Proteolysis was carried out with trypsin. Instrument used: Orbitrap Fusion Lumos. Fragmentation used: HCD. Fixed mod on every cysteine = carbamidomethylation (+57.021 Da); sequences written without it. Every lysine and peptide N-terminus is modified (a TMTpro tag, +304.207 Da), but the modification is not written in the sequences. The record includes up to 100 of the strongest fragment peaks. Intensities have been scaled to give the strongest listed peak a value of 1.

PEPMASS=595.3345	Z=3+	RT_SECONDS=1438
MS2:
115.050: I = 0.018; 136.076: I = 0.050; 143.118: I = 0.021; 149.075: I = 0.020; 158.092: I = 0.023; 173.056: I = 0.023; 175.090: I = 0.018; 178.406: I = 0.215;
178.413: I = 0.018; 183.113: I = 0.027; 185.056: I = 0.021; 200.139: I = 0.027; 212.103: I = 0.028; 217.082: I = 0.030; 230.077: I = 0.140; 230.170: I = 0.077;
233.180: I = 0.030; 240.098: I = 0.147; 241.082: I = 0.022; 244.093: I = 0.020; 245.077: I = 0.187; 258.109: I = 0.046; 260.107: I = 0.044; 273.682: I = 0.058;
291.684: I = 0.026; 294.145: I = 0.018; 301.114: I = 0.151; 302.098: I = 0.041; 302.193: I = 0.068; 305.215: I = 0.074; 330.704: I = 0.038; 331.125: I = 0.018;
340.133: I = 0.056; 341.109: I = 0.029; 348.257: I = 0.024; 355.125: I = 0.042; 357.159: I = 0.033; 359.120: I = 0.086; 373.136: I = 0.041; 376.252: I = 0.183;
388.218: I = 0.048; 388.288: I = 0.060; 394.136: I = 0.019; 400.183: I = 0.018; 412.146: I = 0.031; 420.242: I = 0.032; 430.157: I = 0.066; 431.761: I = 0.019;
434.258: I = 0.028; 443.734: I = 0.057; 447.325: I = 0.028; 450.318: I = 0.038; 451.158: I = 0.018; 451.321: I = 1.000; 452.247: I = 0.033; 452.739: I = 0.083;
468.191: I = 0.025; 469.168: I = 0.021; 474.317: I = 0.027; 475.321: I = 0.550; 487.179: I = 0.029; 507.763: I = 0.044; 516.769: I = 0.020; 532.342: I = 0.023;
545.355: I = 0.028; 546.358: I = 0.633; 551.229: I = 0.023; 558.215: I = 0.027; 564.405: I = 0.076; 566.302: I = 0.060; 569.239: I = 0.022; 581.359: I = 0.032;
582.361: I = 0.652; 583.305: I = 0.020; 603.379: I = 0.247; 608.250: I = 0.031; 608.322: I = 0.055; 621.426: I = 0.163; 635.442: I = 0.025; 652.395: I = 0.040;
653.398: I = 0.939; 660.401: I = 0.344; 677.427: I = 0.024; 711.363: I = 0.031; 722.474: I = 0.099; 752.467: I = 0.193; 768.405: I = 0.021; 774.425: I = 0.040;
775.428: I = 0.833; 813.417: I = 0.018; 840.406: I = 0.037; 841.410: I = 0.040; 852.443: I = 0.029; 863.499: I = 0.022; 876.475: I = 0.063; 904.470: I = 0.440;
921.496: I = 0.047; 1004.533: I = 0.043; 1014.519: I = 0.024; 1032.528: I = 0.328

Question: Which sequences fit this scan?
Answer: AVAGGDEQVAMK
Match probability: 99%

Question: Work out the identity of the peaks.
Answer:
| m/z | ion |
|---|---|
| 451.321 | y1 |
| 582.361 | y2 |
| 291.684 | y2^2 |
| 653.398 | y3 |
| 752.467 | y4 |
| 376.252 | b1 |
| 475.321 | b2 |
| 546.358 | b3 |
| 603.379 | b4 |
| 660.401 | b5 |
| 775.428 | b6 |
| 904.470 | b7 |
| 1032.528 | b8 |
| 863.499 | y5-NH3 |
| 1014.519 | b8-H2O |
| 348.257 | a1 |
| 447.325 | a2 |
| 876.475 | a7 |
| 1004.533 | a8 |
| 115.050 | internal GG |
| 173.056 | internal GD |
| 217.082 | internal DE-CO |
| 230.077 | internal GGD |
| 240.098 | internal EQ-H2O |
| 245.077 | internal DE |
| 258.109 | internal EQ |
| 301.114 | internal AGGD |
| 302.098 | internal GDE |
| 355.125 | internal DEQ-H2O |
| 359.120 | internal GGDE |
| 373.136 | internal DEQ |
| 430.157 | internal GDEQ |
| 305.215 | tag ion |

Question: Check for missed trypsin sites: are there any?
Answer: Missed sites: 0.

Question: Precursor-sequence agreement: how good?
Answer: Using the theoretical m/z of 595.3338, one obtains an error of +1.2 ppm.

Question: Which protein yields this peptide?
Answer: RanBP-type and C3HC4-type zinc finger-containing protein 1 (RBCK1, Q9BYM8), residues 18 to 29.